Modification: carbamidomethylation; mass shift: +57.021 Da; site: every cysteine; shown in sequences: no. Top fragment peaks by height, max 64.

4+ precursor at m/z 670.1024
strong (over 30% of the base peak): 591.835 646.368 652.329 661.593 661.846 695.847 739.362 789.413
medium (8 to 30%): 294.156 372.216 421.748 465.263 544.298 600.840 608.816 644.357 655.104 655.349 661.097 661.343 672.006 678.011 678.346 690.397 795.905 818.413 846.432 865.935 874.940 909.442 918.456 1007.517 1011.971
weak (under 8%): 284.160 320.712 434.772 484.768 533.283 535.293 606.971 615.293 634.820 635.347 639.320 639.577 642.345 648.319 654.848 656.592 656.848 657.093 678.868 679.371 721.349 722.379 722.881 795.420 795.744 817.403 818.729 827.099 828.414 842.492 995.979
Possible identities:
1) [+43.0058]-HIPAALPVSGTLSSSNPDLLQSHHR - 45%
2) something unlisted - 55%
Observed mass: 2676.380 Da
Annotation:
284.160,internal PVS
294.156,b2
372.216,b7++
421.748,b8++
465.263,b9++
484.768,b10-H2O++
533.283,b5
535.293,b11-H2O++
544.298,b11++
591.835,b12-H2O++
600.840,b12++
608.816,y10++
635.347,b13-H2O++
644.357,b13++
646.368,b6
652.329,y11++
678.011,y19+++
678.346,y19+++ isotope
678.868,b14-H2O++
679.371,b14-H2O++ isotope
695.847,y12++
722.379,b15-H2O++
722.881,b15-H2O++ isotope
739.362,y13++
789.413,b23+++
795.420,y23+++
795.905,y14++
828.414,b17-NH3++
842.492,b8
846.432,y15++
865.935,y16-H2O++
874.940,y16++
909.442,y17-H2O++
918.456,y17++

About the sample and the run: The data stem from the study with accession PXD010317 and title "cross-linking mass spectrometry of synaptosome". The specimen is from Mus musculus. Synaptosomes/microsomes isolated by sucrose-gradient centrifugation, cross-linked with 1 mM DSSO, reduced, alkylated, Lys-C/trypsin digested, SCX fractionated; C18 reversed-phase LC on Orbitrap with CID-MS2-MS3-ETD-MS2 acquisition. Conditions of this sample: run type: fraction series; strain: C57BL/6; material: cerebellum; extract: synaptosome fraction; treatment: DSSO cross-linking; fraction: SCX fraction 17. Proteins were cut into peptides with trypsin. Recorded with CID fragmentation (instrument: LTQ Orbitrap Elite).